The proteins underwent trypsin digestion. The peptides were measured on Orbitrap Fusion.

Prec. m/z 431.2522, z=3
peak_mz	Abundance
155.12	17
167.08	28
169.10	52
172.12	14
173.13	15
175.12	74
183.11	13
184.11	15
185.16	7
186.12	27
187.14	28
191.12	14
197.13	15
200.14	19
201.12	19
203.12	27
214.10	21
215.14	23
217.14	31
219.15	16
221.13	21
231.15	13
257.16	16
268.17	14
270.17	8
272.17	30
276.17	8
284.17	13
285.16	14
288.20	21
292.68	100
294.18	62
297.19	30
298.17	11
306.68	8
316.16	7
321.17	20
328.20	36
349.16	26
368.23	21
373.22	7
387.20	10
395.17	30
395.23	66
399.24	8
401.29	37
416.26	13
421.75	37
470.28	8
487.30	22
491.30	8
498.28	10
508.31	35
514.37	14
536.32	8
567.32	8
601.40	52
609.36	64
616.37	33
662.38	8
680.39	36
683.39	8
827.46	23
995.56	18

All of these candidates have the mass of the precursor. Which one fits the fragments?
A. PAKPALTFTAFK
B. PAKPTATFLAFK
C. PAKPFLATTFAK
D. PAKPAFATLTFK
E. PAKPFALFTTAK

Option D.

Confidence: 99%
Peak labels: {"y2": 294.18, "y3": 395.23, "y4": 508.31, "y5": 609.36, "y6": 680.39, "y7": 827.46, "y9": 995.56, "y9^2": 498.28, "b2": 169.10, "b3": 297.19, "b6^2": 306.68, "b7": 683.39, "y2-H2O": 276.17, "y6-H2O": 662.38, "internal-PAF": 316.16, "internal-AKPA": 368.23, "internal-PAFA": 387.20}